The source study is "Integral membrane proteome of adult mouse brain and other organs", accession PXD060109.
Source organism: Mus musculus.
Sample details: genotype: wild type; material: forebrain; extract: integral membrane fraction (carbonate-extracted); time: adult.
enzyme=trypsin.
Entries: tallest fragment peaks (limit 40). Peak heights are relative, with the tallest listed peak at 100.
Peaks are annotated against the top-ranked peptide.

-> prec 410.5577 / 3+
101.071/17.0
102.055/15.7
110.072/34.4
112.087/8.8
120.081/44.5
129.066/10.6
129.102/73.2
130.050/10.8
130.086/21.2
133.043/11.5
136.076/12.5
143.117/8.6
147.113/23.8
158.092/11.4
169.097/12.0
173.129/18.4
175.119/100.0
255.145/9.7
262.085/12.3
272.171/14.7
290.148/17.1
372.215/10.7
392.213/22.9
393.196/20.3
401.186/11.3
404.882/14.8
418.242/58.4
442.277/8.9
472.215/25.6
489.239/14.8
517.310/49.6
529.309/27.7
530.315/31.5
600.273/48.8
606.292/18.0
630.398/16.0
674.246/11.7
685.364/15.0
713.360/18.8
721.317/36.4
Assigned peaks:
175.12 → y1
418.24 → y3
517.31 → y4
600.27 → b5
472.22 → b4
713.36 → b6
290.15 → y2
101.07 → imm Q
630.40 → y5
102.06 → imm E
685.36 → a6
404.88 → p-NH3+++
158.09 → y1-NH3
401.19 → b3
372.22 → y9+++
112.09 → imm R-NH3
Proposed sequence: DREAQLVKDR (0.99)
Chemical formula: C50H88N18O18; Theoretical neutral mass: 1228.6524 Da; Explained intensity: 46%; Bonds covered: 8 of 9; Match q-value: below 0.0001; Measured neutral mass: 1228.651 Da; Order taken from the database: R2-E3